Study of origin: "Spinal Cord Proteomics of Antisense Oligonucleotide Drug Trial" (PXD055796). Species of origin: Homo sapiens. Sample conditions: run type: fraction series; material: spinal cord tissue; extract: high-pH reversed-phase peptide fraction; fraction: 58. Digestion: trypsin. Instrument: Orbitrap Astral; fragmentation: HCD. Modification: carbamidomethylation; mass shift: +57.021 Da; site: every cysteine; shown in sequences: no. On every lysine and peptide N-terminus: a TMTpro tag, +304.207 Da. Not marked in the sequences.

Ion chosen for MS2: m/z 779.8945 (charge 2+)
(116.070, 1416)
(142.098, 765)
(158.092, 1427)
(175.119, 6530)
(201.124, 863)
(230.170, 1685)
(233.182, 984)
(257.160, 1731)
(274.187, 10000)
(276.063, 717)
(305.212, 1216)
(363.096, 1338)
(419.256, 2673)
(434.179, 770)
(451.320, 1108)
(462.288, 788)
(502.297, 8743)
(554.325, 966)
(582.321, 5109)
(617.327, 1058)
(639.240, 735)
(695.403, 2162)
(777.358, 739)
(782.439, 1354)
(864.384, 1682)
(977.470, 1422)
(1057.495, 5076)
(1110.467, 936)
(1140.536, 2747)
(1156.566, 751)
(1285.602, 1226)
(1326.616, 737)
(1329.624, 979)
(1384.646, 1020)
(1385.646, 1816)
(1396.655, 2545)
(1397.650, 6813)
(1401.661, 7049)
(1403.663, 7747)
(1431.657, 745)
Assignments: 175.119 -> y1 +R, 274.187 -> y2 +V, 502.297 -> y4 +VE, 617.327 -> y5 +D, 777.358 -> y6 +C, 864.384 -> y7 +S, 977.470 -> y8 +L, 1140.536 -> y9 +Y, 419.256 -> b1 +N, 582.321 -> b2 +Y, 695.403 -> b3 +L, 782.439 -> b4 +S, 1057.495 -> b6 +CD, 1156.566 -> b7 +V, 1285.602 -> b8 +E, 158.092 -> y1-NH3, 257.160 -> y2-NH3, 554.325 -> a2, 201.124 -> internal LS, 276.063 -> internal CD, 363.096 -> internal SCD, 305.212 -> tag ion
Best candidate: NYLSCDVEVR
Reliability: almost certain, 99%
Alternative assignments: none
PTMs: only the fixed ones
Chemical formula: C60[13C]7H108N16[15N]2O22S
Monoisotopic mass: 1557.7782 Da
Precursor mass error: -2.4 ppm
Share of listed intensity explained: 61%
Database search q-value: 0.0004
Taxon: Homo sapiens
Measured neutral mass: 1557.774 Da